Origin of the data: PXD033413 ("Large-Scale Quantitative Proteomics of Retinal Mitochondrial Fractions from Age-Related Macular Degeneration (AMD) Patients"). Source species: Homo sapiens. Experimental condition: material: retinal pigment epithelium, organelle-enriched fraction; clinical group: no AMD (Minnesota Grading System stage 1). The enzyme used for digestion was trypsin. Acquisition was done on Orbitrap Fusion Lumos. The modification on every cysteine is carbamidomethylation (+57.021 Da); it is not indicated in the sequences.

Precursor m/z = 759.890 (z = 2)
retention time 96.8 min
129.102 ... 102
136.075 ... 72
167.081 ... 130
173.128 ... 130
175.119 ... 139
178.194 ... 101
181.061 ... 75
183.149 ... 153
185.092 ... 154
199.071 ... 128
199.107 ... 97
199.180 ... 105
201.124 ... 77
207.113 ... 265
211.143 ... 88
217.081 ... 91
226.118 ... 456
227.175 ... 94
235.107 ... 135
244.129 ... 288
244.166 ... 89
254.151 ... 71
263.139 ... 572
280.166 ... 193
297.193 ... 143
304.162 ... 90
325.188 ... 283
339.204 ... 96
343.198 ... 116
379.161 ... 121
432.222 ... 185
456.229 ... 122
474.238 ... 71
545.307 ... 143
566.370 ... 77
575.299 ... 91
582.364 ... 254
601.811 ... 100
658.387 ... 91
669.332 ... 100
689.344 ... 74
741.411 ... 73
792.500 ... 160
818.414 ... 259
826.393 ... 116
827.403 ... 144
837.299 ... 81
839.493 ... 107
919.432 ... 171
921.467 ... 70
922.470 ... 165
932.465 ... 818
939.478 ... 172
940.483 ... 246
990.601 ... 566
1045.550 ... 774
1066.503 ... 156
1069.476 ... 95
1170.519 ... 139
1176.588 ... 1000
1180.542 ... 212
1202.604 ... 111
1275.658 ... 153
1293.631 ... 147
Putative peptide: AATVMINCLLQER 0.99
Modified residues: only the fixed ones
Elemental formula: C63H111N19O20S2
Backbone bonds with an ion: 10 of 12
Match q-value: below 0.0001
Species: Homo sapiens
Residues the ladder does not order: A1-T3
Assigned peaks:
| m/z | ion |
|---|---|
| 175.119 | y1 |
| 304.162 | y2 |
| 432.222 | y3 |
| 545.307 | y4 |
| 658.387 | y5 |
| 818.414 | y6 |
| 932.465 | y7 |
| 1045.550 | y8 |
| 1176.588 | y9 |
| 1275.658 | y10 |
| 244.129 | b3 |
| 343.198 | b4 |
| 474.238 | b5 |
| 226.118 | b3-H2O |
| 325.188 | b4-H2O |
| 456.229 | b5-H2O |
| 173.128 | internal TV-CO |
| 199.180 | internal LL-CO |
| 201.124 | internal TV |
| 227.175 | internal LL |